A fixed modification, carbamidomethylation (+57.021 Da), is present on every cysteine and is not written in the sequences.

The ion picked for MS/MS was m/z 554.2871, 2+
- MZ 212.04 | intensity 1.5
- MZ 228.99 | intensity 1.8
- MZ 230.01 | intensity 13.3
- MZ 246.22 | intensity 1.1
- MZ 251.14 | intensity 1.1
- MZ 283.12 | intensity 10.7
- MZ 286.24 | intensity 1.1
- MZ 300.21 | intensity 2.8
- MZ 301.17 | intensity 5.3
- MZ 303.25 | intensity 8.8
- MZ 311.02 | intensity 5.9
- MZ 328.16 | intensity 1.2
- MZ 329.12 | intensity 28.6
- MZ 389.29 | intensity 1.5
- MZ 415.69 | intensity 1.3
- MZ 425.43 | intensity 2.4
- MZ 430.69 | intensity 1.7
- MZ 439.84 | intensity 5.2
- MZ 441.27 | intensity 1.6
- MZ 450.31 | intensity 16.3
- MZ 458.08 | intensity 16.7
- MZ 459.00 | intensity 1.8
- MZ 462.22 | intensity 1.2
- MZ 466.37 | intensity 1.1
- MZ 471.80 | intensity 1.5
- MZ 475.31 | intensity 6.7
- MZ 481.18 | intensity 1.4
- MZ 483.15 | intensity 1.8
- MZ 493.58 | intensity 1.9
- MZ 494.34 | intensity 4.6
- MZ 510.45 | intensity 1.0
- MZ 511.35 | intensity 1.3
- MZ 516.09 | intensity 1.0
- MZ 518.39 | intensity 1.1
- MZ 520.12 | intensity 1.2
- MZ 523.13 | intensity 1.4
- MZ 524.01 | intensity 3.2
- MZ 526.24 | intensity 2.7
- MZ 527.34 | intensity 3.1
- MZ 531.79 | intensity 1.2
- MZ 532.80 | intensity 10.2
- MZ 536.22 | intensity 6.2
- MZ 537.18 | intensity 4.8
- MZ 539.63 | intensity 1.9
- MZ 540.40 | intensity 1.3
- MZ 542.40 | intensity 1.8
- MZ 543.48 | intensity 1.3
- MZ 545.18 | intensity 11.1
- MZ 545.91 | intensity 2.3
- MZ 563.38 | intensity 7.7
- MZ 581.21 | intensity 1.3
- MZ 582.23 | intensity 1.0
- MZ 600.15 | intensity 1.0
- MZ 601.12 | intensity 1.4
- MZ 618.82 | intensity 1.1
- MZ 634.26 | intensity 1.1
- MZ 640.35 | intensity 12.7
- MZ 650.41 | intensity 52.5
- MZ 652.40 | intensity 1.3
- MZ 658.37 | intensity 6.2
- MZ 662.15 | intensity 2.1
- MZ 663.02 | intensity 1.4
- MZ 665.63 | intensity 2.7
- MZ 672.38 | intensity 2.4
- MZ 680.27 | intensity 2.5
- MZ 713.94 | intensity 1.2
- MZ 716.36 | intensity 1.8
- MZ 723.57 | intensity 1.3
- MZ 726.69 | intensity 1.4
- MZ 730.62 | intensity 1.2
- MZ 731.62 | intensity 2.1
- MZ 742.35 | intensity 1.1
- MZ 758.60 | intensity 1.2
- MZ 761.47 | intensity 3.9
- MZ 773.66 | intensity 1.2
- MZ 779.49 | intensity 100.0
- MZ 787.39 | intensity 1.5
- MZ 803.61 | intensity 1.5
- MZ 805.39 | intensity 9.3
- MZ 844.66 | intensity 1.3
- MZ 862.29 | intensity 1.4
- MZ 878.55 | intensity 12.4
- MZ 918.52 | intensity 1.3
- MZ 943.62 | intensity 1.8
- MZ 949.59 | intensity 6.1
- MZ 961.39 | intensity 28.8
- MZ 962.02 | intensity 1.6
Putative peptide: (carb)-DAVESIFGVK
Probability: 0.85
Chemical formula: C49H78N12O17
Calculated mass: 1106.5608 Da
Precursor mass error: -1.0 ppm
Share of listed intensity explained: 71%
Bonds covered: 8 of 9
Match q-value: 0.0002
Protein match: Large ribosomal subunit protein uL23 (rplW, P42924)
Protein's organism: Bacillus subtilis
Neutral mass: 1106.560 Da
Stretches of unproven order: G8-V9
Peak labels: {"b2": 230.01, "a3": 301.17, "y3": 303.25, "b3-H2O": 311.02, "b3": 329.12, "y8^2": 439.84, "y4": 450.31, "b4": 458.08, "b4 iso1": 459.00, "y9^2": 475.31, "b5-H2O": 527.34, "y5": 563.38, "b6-H2O": 640.35, "y6": 650.41, "b6": 658.37, "y7-H2O": 761.47, "y7": 779.49, "b7": 805.39, "y8": 878.55, "y9": 949.59, "b9": 961.39}

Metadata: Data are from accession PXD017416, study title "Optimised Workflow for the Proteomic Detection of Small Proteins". Taxonomy: Bacillus subtilis subsp. subtilis str. 168. Conditions of this sample: strain: 168 trp+; material: cells; extract: Lys-C digest; method: LTQ Orbitrap Elite, CID. Fragment ions were generated by CID. Fragment tolerance: 0.5 m/z.